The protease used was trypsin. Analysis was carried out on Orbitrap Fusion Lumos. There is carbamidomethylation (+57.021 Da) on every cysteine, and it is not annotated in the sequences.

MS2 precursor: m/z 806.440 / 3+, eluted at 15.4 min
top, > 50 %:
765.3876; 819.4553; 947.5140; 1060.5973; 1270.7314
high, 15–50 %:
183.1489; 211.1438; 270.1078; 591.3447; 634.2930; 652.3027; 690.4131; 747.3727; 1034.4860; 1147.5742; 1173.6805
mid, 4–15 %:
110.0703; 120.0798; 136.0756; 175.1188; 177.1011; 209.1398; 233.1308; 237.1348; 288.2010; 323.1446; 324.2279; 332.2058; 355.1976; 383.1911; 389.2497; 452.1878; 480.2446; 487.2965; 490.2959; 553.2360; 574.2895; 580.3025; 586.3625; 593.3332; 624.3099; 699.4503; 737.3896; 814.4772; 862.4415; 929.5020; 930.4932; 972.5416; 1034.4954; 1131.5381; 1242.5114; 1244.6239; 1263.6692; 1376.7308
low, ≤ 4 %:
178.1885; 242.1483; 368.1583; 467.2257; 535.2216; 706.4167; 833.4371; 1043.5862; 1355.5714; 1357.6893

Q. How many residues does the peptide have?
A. Residue count: 22.

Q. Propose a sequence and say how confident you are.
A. GQHETVIPGDLPLIQEVTTTLR [99%]

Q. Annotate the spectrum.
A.
y1	175.1188
y2	288.2010
y3	389.2497
y4	490.2959
y5	591.3447
y6	690.4131
y7	819.4553
y8	947.5140
y9	1060.5973
y10	1173.6805
y11	1270.7314
b3	323.1446
b4	452.1878
b5	553.2360
b6	652.3027
b7	765.3876
b8	862.4415
b10	1034.4860
b11	1147.5742
b11^2	574.2895
b12	1244.6239
y8-H2O	929.5020
y8-NH3	930.4932
b5-H2O	535.2216
b6-H2O	634.2930
b7-H2O	747.3727
a6	624.3099
a7	737.3896
int IP-CO	183.1489
int IP	211.1438
int IQ	242.1483
int PGD	270.1078
int LPL	324.2279
int HET	368.1583
int IPGD	383.1911
int HETV	467.2257
int PGDLP	480.2446
imm H	110.0703

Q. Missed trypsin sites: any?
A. No.

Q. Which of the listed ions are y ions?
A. y1, y2, y3, y4, y5, y6, y7, y8, y9, y10 and y11.